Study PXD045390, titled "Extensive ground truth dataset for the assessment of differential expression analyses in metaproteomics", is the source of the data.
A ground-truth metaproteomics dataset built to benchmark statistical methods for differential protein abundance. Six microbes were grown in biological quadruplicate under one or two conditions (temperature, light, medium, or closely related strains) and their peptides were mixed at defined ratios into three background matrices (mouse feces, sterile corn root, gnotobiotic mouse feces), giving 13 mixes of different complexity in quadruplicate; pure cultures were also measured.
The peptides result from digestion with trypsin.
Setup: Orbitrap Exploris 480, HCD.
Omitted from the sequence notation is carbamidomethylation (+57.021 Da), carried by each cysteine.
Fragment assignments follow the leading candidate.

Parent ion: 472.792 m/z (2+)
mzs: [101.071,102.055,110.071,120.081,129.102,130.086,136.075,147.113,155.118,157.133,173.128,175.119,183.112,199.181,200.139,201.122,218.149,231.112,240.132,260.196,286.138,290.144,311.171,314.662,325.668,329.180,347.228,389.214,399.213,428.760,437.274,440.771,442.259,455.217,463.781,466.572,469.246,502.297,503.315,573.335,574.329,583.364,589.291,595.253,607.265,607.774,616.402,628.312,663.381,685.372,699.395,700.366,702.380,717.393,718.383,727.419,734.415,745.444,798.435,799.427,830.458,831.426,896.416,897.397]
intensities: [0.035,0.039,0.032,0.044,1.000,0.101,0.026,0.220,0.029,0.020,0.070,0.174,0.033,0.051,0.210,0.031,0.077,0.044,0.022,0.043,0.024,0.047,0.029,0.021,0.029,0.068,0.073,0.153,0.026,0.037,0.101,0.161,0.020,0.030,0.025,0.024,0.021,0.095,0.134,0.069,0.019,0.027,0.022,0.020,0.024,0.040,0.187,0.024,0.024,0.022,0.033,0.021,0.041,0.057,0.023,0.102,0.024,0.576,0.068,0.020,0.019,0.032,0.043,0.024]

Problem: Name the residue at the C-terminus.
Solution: Lysine (K)

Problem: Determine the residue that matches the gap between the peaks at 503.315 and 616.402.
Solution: A residue mass of 113.084, that of leucine or isoleucine (L/I), matches the observed gap of 113.087.

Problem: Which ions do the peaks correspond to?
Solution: Imm-E = 102.055, y1-H2O = 129.102, y1-NH3 = 130.086, y1 = 147.113, b2-NH3 = 183.112, b2 = 200.139, y2 = 260.196, b3-H2O = 311.171, b3 = 329.180, y3 = 347.228, y8-NH3^2+ = 428.760, y8^2+ = 437.274, prec-H2O^2+ = 463.781, y5 = 503.315, y6 = 616.402, y7 = 745.444

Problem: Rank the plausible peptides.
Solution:
- AKELGVSLK: 99%

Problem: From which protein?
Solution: Solute-binding component of ABC transporter (RL0489, Q1MM20, Rhizobium johnstonii), residues 51 to 59 (shared; other genes: 12).

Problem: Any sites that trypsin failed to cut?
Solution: 1, C-terminal to K2.

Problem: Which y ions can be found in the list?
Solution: y1, y2, y3, y5, y6, y7 and y8.

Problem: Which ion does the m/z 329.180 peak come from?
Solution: The m/z 329.180 peak is b3, meaning the first 3 residues (AKE), charge 1+.